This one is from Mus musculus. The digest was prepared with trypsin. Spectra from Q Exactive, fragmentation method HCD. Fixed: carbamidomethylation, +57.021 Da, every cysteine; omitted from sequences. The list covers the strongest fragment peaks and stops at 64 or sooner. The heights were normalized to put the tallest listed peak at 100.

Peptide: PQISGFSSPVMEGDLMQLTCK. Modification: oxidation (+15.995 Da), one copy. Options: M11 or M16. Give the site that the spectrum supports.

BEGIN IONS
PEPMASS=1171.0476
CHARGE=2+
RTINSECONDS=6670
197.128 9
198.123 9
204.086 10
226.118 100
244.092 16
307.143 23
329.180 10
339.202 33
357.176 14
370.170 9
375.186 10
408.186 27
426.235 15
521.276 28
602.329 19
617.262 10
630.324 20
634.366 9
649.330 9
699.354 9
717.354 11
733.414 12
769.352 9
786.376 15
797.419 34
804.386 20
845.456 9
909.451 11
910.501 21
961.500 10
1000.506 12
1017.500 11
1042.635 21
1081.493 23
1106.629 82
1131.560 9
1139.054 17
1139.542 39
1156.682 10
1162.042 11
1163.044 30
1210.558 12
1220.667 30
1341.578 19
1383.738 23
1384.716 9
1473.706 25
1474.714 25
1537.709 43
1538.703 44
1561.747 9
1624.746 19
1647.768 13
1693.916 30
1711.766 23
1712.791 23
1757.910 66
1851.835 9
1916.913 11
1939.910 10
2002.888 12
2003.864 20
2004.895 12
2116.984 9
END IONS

Answer: M16 (PQISGFSSPVMEGDLM[+15.9949]QLTCK). The ions y7+ at 909.451, y9+ at 1081.493 and y10+ at 1210.558 fit M16 and not M11.

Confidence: near certain, 99%
Interpreted peaks:
int(PV) 197.128
a2+ 198.123
b2+ 226.118
y2+ 307.143
int(QIS) 329.180
b3+ 339.202
y3+ 408.186
b4+ 426.235
y4+ 521.276
a6+ 602.329
b6+ 630.324
y5+ 649.330
b7-H2O+ 699.354
b7+ 717.354
y13++ 769.352
b8-H2O+ 786.376
b8+ 804.386
y7-CH4SO+ 845.456
y7+ 909.451
b10+ 1000.506
y9-CH4SO+ 1017.500
y9+ 1081.493
b11+ 1131.560
p-H2O++ 1162.042
y10+ 1210.558
y11+ 1341.578
y13-CH4SO+ 1473.706
y13-CH4SO+ M+1 1474.714
y13+ 1537.709
y13+ M+1 1538.703
y14+ 1624.746
y15-CH4SO+ 1647.768
y15+ 1711.766
y18+ 2002.888